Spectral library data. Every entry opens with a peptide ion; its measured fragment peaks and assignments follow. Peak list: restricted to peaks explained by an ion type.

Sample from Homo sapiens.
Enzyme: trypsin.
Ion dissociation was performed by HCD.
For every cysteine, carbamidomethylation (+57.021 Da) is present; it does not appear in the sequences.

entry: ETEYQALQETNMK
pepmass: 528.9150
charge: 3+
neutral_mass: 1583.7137
x: [129.103, 130.087, 136.077, 147.113, 213.088, 278.155, 292.131, 342.131, 366.673, 375.172, 392.198, 493.249, 505.197, 604.281, 622.293, 704.291, 732.339, 733.323, 750.345, 863.428]
int: [883, 266, 999, 501, 331, 216, 402, 286, 124, 113, 197, 532, 296, 123, 679, 278, 257, 901, 490, 211]
label: ["y1-H2O", "y1-NH3", "imm Y", "y1", "b2-H2O", "y2", "internal YQ", "b3-H2O", "y6-H2O^2", "y3-NH3", "y3", "y4", "b4-H2O", "y5-H2O", "y5", "b6-H2O", "y6-H2O", "y6-NH3", "y6", "y7"]
Estimated confidence: confident, 99%

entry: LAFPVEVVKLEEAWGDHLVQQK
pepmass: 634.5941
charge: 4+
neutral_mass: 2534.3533
x: [185.128, 197.128, 201.124, 217.134, 229.118, 245.128, 258.145, 275.170, 326.171, 328.186, 385.219, 386.202, 403.231, 425.239, 502.298, 524.310, 615.381, 735.396, 752.444, 776.887, 840.940, 890.471, 924.487, 1004.530, 1054.060, 1110.563]
int: [999, 512, 262, 228, 255, 203, 207, 179, 524, 188, 186, 173, 204, 504, 293, 243, 201, 641, 245, 215, 302, 251, 460, 348, 170, 273]
label: ["b2", "internal PV", "internal VE-CO", "internal FP-CO", "internal VE", "internal FP", "y2-NH3", "y2", "internal PVE", "internal VEV", "y3-H2O", "y3-NH3", "y3", "y7-H2O^2", "y4", "internal PVEVV", "y5", "y19^3", "y6", "y13^2", "y14^2", "y15^2", "y8", "y17^2", "y18^2", "y9"]
Estimated confidence: confident, 99%